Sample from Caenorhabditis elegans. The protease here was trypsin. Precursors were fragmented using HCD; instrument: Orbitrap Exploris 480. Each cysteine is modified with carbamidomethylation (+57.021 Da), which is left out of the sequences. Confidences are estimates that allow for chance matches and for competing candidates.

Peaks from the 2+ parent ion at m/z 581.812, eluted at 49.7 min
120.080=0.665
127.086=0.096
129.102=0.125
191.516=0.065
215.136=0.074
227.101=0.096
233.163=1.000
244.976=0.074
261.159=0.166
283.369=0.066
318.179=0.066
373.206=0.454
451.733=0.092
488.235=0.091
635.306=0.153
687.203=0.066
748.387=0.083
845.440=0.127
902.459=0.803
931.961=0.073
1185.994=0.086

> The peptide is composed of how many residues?
10 amino acid residues.

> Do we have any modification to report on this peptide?
Nope.

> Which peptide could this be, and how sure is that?
FIGPLFDPEK
Conf.: near certain
Competing matches: none in contention

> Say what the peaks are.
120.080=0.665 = immonium F
127.086=0.096 = unknown
129.102=0.125 = y1-H2O
191.516=0.065 = unknown
215.136=0.074 = unknown
227.101=0.096 = int(PE)
233.163=1.000 = a2
244.976=0.074 = unknown
261.159=0.166 = b2
283.369=0.066 = unknown
318.179=0.066 = b3
373.206=0.454 = y3
451.733=0.092 = y8^2+
488.235=0.091 = y4
635.306=0.153 = y5
687.203=0.066 = unknown
748.387=0.083 = y6
845.440=0.127 = y7
902.459=0.803 = y8
931.961=0.073 = unknown
1185.994=0.086 = unknown

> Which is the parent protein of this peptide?
Probable ubiquitin carboxyl-terminal hydrolase K02C4.3 (K02C4.3, Q09931), residues 88 to 97; number of other genes with the same peptide: 1.

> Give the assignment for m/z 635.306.
You are looking at y5 at m/z 635.306, which corresponds to the last 5 residues (FDPEK), charge 1+.

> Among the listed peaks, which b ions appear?
b2 and b3.